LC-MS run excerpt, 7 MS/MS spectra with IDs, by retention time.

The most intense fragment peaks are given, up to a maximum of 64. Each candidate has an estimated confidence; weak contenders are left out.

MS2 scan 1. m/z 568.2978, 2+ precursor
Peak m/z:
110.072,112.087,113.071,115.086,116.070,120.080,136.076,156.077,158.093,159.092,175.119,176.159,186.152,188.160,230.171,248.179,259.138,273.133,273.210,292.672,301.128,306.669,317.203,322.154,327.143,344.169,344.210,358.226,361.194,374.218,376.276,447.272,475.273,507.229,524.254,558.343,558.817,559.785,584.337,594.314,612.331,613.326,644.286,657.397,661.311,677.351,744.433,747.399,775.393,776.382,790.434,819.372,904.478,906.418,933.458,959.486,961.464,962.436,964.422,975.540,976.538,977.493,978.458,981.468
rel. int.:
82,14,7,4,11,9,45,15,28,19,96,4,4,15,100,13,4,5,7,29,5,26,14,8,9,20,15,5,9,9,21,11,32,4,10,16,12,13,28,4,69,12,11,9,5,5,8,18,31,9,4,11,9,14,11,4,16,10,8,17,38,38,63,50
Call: (tmt)-SGTHYWR
Estimated confidence: almost certain, 98%
Other candidates: none
Modifications: a TMT 6/10/11-plex tag on the N-terminus
Monoisotopic mass: 1134.5773 Da
Mass error: +3.3 ppm
Bonds covered: 6 of 6
Cleavage: one end was not made by the enzyme
Ions assigned: 110.072 is immonium H; 112.087 is immonium R-NH3; 136.076 is immonium Y; 158.093 is y1-NH3; 159.092 is immonium W; 175.119 is y1; 230.171 is tag ion; 273.133 is int(HY-CO); 301.128 is int(HY); 306.669 is b4^2; 317.203 is b1; 344.169 is y2-NH3; 361.194 is y2; 374.218 is b2; 447.272 is a3; 475.273 is b3; 507.229 is y3-NH3; 524.254 is y3; 559.785 is parent-NH3^2; 584.337 is a4; 594.314 is b4-H2O; 612.331 is b4; 644.286 is y4-NH3; 661.311 is y4; 747.399 is a5; 775.393 is b5; 961.464 is b6

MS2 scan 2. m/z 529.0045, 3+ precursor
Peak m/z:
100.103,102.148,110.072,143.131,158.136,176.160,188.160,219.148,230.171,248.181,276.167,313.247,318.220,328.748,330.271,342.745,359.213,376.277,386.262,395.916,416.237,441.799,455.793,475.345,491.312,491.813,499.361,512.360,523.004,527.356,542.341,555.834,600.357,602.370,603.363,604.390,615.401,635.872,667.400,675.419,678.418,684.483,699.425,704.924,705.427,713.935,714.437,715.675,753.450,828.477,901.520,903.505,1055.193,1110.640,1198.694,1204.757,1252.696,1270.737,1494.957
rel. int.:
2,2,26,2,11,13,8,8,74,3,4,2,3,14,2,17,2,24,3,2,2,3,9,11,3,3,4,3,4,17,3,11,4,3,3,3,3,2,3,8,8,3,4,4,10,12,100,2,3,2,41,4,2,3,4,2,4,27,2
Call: (tmt)-PK(tmt)PEAEVK(tmt)
Estimated confidence: almost certain, 98%
Other candidates: none
Modifications: a TMT 6/10/11-plex tag on the N-terminus, a TMT 6/10/11-plex tag on K2 and a TMT 6/10/11-plex tag on K8
Monoisotopic mass: 1583.9855 Da
Mass error: +3.9 ppm
Bonds covered: 5 of 7
Ions assigned: 230.171 is tag ion; 342.745 is b2^2; 376.277 is y1; 455.793 is b4^2; 475.345 is y2; 491.312 is b5^2; 491.813 is b5^2 13C; 523.004 is parent-H2O^3; 555.834 is b6^2; 604.390 is y3; 675.419 is y4; 684.483 is b2; 901.520 is y6

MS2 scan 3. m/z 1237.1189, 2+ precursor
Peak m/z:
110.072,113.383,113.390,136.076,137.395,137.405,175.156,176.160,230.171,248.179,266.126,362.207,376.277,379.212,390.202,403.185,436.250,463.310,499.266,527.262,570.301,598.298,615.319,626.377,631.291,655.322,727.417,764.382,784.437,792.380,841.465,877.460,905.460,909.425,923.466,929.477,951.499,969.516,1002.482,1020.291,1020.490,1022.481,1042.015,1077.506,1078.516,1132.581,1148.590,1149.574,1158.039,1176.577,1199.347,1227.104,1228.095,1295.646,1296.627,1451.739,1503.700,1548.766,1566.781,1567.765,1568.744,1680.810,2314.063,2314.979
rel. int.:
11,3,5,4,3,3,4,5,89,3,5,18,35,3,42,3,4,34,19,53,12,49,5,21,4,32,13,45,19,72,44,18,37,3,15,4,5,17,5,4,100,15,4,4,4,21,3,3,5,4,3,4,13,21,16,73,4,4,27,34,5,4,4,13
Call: (tmt)-C(cam)HAGHLN(deam)GVYYQGGTYSK(tmt) selected as M+2
Estimated confidence: highly likely, 90%
Other candidates: none
Modifications: a TMT 6/10/11-plex tag on the N-terminus, carbamidomethylation on C1, deamidation on N7 and a TMT 6/10/11-plex tag on K18
Monoisotopic mass: 2470.2105 Da
Bonds covered: 17 of 17
Ions assigned: 110.072 is immonium H; 136.076 is immonium Y; 230.171 is tag ion; 266.126 is int(HAG); 362.207 is a1; 376.277 is y1; 379.212 is int(AGHL); 390.202 is b1; 403.185 is int(HAGH); 463.310 is y2; 499.266 is a2; 527.262 is b2; 570.301 is a3; 598.298 is b3; 626.377 is y3; 655.322 is b4; 727.417 is y4; 764.382 is a5; 784.437 is y5; 792.380 is b5; 841.465 is y6; 905.460 is b6; 951.499 is y7-H2O; 969.516 is y7; 1002.482 is b7-H2O; 1020.490 is b7; 1077.506 is b8; 1078.516 is b8 13C; 1132.581 is y8; 1148.590 is a9; 1176.577 is b9; 1227.104 is parent-H2O^2; 1295.646 is y9; 1451.739 is y11; 1548.766 is y12-H2O; 1566.781 is y12

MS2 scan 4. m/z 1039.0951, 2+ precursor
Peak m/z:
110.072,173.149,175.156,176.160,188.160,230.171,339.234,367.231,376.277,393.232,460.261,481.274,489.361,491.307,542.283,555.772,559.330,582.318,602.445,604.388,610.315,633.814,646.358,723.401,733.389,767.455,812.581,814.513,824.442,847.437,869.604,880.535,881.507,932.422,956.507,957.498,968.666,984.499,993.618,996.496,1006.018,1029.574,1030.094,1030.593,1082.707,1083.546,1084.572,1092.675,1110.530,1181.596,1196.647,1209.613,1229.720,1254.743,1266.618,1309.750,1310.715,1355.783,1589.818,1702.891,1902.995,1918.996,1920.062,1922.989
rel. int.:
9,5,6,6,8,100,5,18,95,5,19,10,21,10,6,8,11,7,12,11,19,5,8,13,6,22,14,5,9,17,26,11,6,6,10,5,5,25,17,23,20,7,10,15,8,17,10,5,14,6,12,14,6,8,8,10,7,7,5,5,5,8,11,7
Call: (tmt)-TEVSSNHVLIYLDK(tmt) selected as M+1
Estimated confidence: almost certain, 99%
Other candidates: none
Modifications: a TMT 6/10/11-plex tag on the N-terminus and a TMT 6/10/11-plex tag on K14
Monoisotopic mass: 2075.1669 Da
Bonds covered: 12 of 13
Ions assigned: 110.072 is immonium H; 230.171 is tag ion; 376.277 is y1; 460.261 is b2; 491.307 is y2; 542.283 is b8^2; 559.330 is b3; 604.388 is y3; 646.358 is b4; 733.389 is b5; 767.455 is y4; 847.437 is b6; 880.535 is y5; 956.507 is a7; 984.499 is b7; 993.618 is y6; 1029.574 is parent-H2O^2; 1030.094 is parent-NH3^2; 1030.593 is parent-NH3^2 13C; 1083.546 is b8; 1092.675 is y7; 1196.647 is b9; 1309.750 is b10

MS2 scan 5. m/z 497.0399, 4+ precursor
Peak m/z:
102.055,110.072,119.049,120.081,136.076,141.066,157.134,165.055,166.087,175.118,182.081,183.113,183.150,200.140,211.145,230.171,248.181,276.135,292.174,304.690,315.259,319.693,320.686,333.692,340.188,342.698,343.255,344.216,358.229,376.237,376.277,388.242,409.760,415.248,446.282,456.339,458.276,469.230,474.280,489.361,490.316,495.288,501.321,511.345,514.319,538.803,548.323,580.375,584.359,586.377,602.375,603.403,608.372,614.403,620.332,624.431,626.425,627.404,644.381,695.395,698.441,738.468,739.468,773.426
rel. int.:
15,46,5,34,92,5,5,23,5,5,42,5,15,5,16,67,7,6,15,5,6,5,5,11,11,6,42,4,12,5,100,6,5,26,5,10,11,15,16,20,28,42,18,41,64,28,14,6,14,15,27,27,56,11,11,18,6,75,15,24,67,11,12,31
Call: (tmt)-QHIPLEEYAANLK(tmt) selected as M+1
Estimated confidence: almost certain, 99%
Other candidates: none
Modifications: a TMT 6/10/11-plex tag on the N-terminus and a TMT 6/10/11-plex tag on K13
Monoisotopic mass: 1983.1195 Da
Bonds covered: 10 of 12
Ions assigned: 102.055 is immonium E; 110.072 is immonium H; 136.076 is immonium Y; 230.171 is tag ion; 304.690 is b3^2; 340.188 is int(PLE); 358.229 is b1; 376.277 is y1; 409.760 is b5^2; 469.230 is int(PLEE); 474.280 is b6^2; 489.361 is y2; 495.288 is b2; 538.803 is b7^2; 580.375 is a3; 586.377 is y3-NH3; 603.403 is y3; 608.372 is b3; 620.332 is b8^2

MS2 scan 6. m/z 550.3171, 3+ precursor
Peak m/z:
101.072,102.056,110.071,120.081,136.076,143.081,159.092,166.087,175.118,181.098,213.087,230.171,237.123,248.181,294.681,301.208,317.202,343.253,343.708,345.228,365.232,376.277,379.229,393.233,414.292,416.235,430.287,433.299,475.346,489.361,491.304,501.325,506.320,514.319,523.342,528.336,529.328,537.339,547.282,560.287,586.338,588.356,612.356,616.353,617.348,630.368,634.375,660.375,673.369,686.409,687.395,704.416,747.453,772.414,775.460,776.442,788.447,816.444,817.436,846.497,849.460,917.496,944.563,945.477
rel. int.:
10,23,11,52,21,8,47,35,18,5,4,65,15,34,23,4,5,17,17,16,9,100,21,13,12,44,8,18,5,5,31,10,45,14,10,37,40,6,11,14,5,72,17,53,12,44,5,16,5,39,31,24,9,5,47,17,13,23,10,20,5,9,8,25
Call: (tmt)-ADITWELPDK(tmt) selected as M+3
Estimated confidence: almost certain, 99%
Other candidates: none
Modifications: a TMT 6/10/11-plex tag on the N-terminus and a TMT 6/10/11-plex tag on K10
Monoisotopic mass: 1644.9129 Da
Bonds covered: 7 of 9
Ions assigned: 102.056 is immonium E; 159.092 is immonium W; 230.171 is tag ion; 294.681 is y3^2; 301.208 is b1; 376.277 is y1; 416.235 is b2; 491.304 is y2; 501.325 is a3; 588.356 is y3; 612.356 is b4-H2O; 630.368 is b4; 673.369 is y9^2; 788.447 is a5; 816.444 is b5

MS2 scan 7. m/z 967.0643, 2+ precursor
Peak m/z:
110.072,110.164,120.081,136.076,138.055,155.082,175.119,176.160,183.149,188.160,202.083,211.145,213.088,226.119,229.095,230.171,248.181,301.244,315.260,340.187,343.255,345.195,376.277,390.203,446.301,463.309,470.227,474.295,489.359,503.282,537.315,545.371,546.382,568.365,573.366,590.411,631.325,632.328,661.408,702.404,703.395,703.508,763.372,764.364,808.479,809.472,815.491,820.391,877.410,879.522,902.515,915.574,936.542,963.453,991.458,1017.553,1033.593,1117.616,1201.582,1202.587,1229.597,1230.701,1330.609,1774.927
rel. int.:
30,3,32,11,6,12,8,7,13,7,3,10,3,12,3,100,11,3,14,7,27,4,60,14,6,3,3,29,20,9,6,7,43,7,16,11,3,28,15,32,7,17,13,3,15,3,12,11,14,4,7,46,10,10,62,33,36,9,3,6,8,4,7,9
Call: (tmt)-LMVEISDPDLTLK(tmt) selected as M+1
Estimated confidence: almost certain, 99%
Other candidates: none
Modifications: a TMT 6/10/11-plex tag on the N-terminus and a TMT 6/10/11-plex tag on K13
Monoisotopic mass: 1931.1055 Da
Bonds covered: 10 of 12
Ions assigned: 230.171 is tag ion; 315.260 is a1; 343.255 is b1; 376.277 is y1; 446.301 is a2; 474.295 is b2; 489.359 is y2; 545.371 is a3; 573.366 is b3; 590.411 is y3; 702.404 is b4; 815.491 is b5; 902.515 is b6; 915.574 is y6; 1017.553 is b7; 1117.616 is y8; 1230.701 is y9

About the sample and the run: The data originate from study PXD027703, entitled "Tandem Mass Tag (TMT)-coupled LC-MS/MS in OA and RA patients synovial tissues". The analysed material came from Homo sapiens. Quantitative proteomics comparing synovial tissue from rheumatoid arthritis and osteoarthritis patients undergoing joint replacement. Patient samples were pooled into three groups per disease, TMT-labelled, combined into one multiplex and fractionated by high pH reversed phase; each run is one fraction of the mixed sample. The protease used was trypsin. Instrument: Q Exactive; fragmentation: HCD.